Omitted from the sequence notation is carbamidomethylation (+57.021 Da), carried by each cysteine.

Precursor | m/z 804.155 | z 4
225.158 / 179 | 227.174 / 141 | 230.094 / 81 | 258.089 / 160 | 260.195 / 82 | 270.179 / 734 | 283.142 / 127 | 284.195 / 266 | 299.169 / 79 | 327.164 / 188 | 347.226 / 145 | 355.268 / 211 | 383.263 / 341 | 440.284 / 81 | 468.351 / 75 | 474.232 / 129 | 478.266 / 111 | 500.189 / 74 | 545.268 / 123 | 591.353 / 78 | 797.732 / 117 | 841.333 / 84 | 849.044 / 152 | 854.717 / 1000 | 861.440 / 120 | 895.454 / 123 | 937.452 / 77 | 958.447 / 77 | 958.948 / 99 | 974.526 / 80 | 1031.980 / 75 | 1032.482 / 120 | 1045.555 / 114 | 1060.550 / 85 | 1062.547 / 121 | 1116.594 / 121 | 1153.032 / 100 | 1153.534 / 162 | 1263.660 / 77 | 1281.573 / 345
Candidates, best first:
1. GLVILGVPCNQFGHQENCKNDEILMSLK: strong, 90%
Modified residues: only the fixed ones
Formula: C138H225N39O43S3
Measured neutral mass: 3212.591 Da
Order not fixed by the main ion series: G1-V3, L5-V7, P8-C9, N10-Q11, G13-K19, N20-I23, L27-K28
Marked peaks:
y2	260.20
y3	347.23
y4	478.27
y5	591.35
y9	1062.55
y16++	958.45
y17++	1031.98
y19++	1153.03
y21++	1281.57
y21+++	854.72
b3	270.18
b4	383.26
a4	355.27
int(IL)	227.17
int(PC-CO)	230.09
int(PC)	258.09
int(ILG)	284.20
int(PCNQ)	500.19
y16++ isotope	958.95
y17++ isotope	1032.48
y19++ isotope	1153.53

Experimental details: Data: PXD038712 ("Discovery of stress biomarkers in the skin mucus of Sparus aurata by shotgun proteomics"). The sample under study is from Sparus aurata. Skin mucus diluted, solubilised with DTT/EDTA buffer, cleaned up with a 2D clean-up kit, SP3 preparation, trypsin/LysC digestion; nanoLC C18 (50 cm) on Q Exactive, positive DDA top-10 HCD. Conditions of this sample: material: skin mucus; treatment: hypoxia. Digestion enzyme: trypsin. Measured on Q Exactive.